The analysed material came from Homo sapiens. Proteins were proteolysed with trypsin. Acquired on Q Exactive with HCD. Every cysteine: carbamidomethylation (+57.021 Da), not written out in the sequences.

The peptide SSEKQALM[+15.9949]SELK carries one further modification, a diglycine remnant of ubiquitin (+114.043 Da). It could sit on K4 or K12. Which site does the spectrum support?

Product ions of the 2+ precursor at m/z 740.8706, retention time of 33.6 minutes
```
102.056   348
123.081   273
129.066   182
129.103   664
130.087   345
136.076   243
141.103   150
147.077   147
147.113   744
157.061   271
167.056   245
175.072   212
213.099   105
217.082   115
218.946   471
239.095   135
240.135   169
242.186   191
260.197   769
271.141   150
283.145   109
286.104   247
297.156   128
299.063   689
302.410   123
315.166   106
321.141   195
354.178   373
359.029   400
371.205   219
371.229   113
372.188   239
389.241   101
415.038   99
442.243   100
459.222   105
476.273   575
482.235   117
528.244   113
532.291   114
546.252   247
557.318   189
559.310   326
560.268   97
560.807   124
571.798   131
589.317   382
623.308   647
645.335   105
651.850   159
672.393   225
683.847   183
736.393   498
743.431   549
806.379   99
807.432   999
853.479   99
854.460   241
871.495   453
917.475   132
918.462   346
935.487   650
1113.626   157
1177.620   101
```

The signal assigned to y1 at 147.113, y2 at 260.197 and y7 at 807.432 is compatible with K4 and not with K12. K4 bears the modification, and the peptide is SSEK[+114.0429]QALM[+15.9949]SELK.

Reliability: 99%
Matched peaks: 102.056 [Imm-E], 129.103 [y1-H2O], 130.087 [y1-NH3], 147.077 [a2], 147.113 [y1], 157.061 [b2-H2O], 175.072 [b2], 217.082 [SE internal], 242.186 [y2-H2O], 260.197 [y2], 286.104 [b3-H2O], 354.178 [EK[+114.0429]-H2O internal], 371.205 [K[+114.0429]Q internal], 371.229 [y3-H2O], 372.188 [EK[+114.0429] internal], 389.241 [y3], 442.243 [K[+114.0429]QA internal], 459.222 [SEK[+114.0429] internal], 476.273 [y4], 528.244 [b4-H2O], 546.252 [b4], 557.318 [y9-CH4SO++], 559.310 [y5-CH4SO], 589.317 [y9++], 623.308 [y5], 672.393 [y6-CH4SO], 736.393 [y6], 743.431 [y7-CH4SO], 807.432 [y7], 871.495 [y8-CH4SO], 917.475 [y8-H2O], 918.462 [y8-NH3], 935.487 [y8], 1113.626 [y9-CH4SO], 1177.620 [y9]